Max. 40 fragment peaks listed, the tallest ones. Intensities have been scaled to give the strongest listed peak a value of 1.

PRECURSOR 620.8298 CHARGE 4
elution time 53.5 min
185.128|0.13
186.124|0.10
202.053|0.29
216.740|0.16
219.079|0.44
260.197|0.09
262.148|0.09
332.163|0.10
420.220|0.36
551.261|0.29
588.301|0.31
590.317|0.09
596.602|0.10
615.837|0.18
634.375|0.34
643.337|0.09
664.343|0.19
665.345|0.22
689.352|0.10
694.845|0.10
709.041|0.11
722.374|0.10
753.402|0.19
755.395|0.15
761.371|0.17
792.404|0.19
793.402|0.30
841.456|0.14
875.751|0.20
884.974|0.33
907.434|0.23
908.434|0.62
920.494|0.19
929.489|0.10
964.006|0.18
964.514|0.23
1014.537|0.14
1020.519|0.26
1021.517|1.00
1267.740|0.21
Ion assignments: {"y11(2+)": 634.375, "y16(2+)": 884.974, "y18(2+) M+1": 964.514, "y11": 1267.740, "y17(2+)": 920.494, "y18(2+)": 964.006, "y15(2+)": 841.456, "y19(2+)": 1014.537, "b2": 185.128, "y20(3+)": 709.041, "y8": 929.489, "y16(3+)": 590.317}
Candidate: AINGPTSASGDEIPKLPRTLGEEK (prob. 0.90)
Bonds covered: 9 of 23; Measured neutral mass: 2479.290 Da; Stretches of unproven order: A1-I2, N3-G4, G10-I13, P14-L16, P17-K24
Probably mixed in: AM[Oxidation]LDQLMGTSR, charge 2, m/z 619.80; its peaks: b2 219.079, b3 332.163, y4 420.220, y5 551.261, y6 664.343, y7 792.404, y8 907.434, y9 1020.519

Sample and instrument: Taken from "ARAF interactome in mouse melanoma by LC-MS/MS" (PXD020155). This sample is of Mus musculus origin. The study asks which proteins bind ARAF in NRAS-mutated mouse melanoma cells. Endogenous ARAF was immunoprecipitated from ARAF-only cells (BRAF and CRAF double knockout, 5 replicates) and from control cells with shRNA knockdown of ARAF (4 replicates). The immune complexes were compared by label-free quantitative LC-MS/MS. Conditions of this sample: strain: NRAS-mutated mouse melanoma cells; material: cultured melanoma cells; medium: HAM F-12 with 10% fetal bovine serum; extract: anti-ARAF immunoprecipitation, on-bead tryptic digest. The peptides come from proteins digested with trypsin. Instrument used: Q Exactive HF-X. Fragmentation used: HCD.